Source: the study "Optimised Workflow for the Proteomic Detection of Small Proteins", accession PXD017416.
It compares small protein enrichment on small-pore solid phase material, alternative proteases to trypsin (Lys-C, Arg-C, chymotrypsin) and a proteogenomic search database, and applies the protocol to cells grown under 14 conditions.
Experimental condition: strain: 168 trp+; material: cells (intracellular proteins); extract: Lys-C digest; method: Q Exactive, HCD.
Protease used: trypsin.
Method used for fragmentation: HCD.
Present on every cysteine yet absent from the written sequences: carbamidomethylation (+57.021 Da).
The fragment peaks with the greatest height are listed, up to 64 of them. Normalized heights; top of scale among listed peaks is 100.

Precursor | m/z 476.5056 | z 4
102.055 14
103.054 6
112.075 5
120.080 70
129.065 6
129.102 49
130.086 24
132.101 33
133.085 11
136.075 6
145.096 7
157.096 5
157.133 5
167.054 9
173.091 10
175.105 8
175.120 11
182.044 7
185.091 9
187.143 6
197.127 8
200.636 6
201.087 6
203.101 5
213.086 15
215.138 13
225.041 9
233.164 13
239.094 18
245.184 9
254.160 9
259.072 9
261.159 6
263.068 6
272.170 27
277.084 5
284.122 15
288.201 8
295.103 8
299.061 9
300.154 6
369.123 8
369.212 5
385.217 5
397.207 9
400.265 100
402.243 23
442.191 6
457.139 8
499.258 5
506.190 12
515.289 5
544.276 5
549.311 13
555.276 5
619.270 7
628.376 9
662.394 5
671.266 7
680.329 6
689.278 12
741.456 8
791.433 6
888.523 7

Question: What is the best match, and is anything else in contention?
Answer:
  DM(ox)KDLPDALFIIDPRK: almost certain

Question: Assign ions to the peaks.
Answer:
mz,ion
120.080,Imm-F
129.102,y1-H2O
130.086,y1-NH3
200.636,y3 2+
263.068,b2
284.122,int(PDA)
300.154,int(DAL)
397.207,int(LPDA)
400.265,y3
442.191,b4-CH4SO
506.190,b4
515.289,y4
544.276,int(PDALF)
555.276,b5-CH4SO
619.270,b5
628.376,y5
741.456,y6
888.523,y7